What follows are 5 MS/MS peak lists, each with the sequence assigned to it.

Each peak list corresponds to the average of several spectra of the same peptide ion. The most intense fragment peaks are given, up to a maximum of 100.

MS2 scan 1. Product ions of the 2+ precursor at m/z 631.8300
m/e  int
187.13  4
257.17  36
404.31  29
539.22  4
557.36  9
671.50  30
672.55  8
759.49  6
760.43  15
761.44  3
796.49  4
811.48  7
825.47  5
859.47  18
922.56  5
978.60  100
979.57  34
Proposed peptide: FHGYSPAVVTGK 0.90
Identified fragments: y4 = 404.31; y7 = 671.50; y10 = 978.60; b7 = 760.43; b8 = 859.47; y2-17 = 187.13; y6-17 = 557.36; a2 = 257.17; y7+i = 672.55; b7+i = 761.44; y10+i = 979.57

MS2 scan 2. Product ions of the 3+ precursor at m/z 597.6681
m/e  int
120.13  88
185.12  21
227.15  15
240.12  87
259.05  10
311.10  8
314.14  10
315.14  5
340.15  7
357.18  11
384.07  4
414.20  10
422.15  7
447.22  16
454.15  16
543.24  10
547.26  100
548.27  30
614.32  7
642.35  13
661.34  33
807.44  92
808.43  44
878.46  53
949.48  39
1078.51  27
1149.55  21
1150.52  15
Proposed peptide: GSLLASLAEAAFLTGLEK 0.90
Identified fragments: y5 = 547.26; y7 = 807.44; y8 = 878.46; y9 = 949.48; y10 = 1078.51; y11 = 1149.55; b7 = 642.35; b8^2 = 357.18; b9^2 = 422.15; y2-17 = 259.05; b3-18 = 240.12; a5 = 414.20; imm F = 120.13; y5+i = 548.27; y7+i = 808.43; y11+i = 1150.52

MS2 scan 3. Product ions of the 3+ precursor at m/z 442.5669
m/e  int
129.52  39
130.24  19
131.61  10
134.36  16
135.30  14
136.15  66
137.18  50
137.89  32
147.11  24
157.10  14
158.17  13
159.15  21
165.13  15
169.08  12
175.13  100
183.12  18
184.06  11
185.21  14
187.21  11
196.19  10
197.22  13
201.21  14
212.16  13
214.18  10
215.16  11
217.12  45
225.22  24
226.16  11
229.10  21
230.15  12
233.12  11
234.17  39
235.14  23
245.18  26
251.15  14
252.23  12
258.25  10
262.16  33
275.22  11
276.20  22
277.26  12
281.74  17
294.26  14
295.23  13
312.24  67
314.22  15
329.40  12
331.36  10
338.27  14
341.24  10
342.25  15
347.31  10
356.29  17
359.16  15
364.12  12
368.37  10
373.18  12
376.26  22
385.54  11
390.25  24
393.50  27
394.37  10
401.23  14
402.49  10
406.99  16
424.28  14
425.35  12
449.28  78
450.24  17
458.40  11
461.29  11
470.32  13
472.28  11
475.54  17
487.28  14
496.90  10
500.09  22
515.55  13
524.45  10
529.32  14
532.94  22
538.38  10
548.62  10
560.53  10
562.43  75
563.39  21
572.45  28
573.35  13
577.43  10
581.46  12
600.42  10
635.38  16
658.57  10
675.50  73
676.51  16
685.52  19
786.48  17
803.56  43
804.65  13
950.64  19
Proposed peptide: FNNFQILHHR 0.99
Identified fragments: y1 = 175.13; y2 = 312.24; y3 = 449.28; y4 = 562.43; y5 = 675.50; y5^2 = 338.27; y6 = 803.56; y6^2 = 402.49; y7 = 950.64; y8^2 = 532.94; b2 = 262.16; b3 = 376.26; y2-18 = 294.26; b2-17 = 245.18; b3-17 = 359.16; a2 = 234.17; y3+i = 450.24; y4+i = 563.39; y5+i = 676.51; y6+i = 804.65

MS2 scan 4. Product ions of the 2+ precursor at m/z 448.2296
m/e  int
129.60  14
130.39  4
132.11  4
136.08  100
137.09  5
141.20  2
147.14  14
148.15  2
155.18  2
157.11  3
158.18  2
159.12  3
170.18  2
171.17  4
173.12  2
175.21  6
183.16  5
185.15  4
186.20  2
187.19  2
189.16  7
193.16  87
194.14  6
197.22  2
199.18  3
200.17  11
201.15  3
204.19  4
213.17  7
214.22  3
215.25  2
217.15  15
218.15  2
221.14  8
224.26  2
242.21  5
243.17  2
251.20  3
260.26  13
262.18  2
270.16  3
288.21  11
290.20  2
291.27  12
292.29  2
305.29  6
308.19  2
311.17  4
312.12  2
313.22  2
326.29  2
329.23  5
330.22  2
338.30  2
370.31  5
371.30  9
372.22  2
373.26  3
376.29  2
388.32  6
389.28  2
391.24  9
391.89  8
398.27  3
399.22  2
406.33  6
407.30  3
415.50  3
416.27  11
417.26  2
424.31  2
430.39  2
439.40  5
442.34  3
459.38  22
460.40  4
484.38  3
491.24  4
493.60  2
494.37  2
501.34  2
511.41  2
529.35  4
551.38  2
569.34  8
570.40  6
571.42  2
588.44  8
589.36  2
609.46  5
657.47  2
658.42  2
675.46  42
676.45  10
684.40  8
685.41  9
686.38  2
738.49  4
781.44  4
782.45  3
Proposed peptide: GYSEAQLK 0.99
Identified fragments: y1 = 147.14; y2 = 260.26; y3 = 388.32; y4 = 459.38; y5 = 588.44; y6 = 675.46; b2 = 221.14; b3 = 308.19; y2-18 = 242.21; y3-18 = 370.31; y3-17 = 371.30; y4-17 = 442.34; y6-18 = 657.47; b3-18 = 290.20; a2 = 193.16; imm Y = 136.08; y3-17+i = 372.22; y3+i = 389.28; y4+i = 460.40; y5+i = 589.36; y6+i = 676.45

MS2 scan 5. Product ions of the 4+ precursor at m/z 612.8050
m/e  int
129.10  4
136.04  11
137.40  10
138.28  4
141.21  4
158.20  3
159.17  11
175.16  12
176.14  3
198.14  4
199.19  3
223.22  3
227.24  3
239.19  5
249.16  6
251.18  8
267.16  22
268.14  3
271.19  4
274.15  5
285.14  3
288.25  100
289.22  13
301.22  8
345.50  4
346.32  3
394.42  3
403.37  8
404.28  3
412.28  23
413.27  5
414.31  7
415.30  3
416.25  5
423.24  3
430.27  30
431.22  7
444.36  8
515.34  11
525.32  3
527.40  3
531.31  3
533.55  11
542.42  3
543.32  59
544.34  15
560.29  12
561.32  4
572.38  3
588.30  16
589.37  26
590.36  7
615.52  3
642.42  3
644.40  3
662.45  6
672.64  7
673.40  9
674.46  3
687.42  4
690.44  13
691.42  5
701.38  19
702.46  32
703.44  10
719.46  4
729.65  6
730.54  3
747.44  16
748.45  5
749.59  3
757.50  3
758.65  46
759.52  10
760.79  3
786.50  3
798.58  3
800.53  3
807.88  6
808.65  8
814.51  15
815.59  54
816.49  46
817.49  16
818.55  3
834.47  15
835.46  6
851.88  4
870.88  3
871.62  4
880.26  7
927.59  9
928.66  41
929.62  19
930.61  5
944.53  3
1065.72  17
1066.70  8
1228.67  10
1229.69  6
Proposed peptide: HEYLFGSVGDDYHLLIWDLR 0.99
Identified fragments: y1 = 175.16; y2 = 288.25; y3 = 403.37; y4 = 589.37; y5 = 702.46; y6 = 815.59; y7 = 928.66; y8 = 1065.72; y8^2 = 533.55; y9 = 1228.67; y10^2 = 672.64; y12^2 = 758.65; b2 = 267.16; b3 = 430.27; b4 = 543.32; b5 = 690.44; b6 = 747.44; b7 = 834.47; y1-17 = 158.20; y4-17 = 572.38; y6-17 = 798.58; b2-18 = 249.16; b3-18 = 412.28; b4-18 = 525.32; a2 = 239.19; a4 = 515.34; imm Y = 136.04; imm W = 159.17; y3+i = 404.28; b3-18+i = 413.27; b3+i = 431.22; b4+i = 544.34; y4+i = 590.36; b5+i = 691.42; y5+i = 703.44; b6+i = 748.45; b7+i = 835.46; y7+i = 929.62; y8+i = 1066.70; y9+i = 1229.69

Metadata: The material is from Zea mays. Fragment ions were generated by HCD. Expect fragment mass errors of up to 0.5 m/z.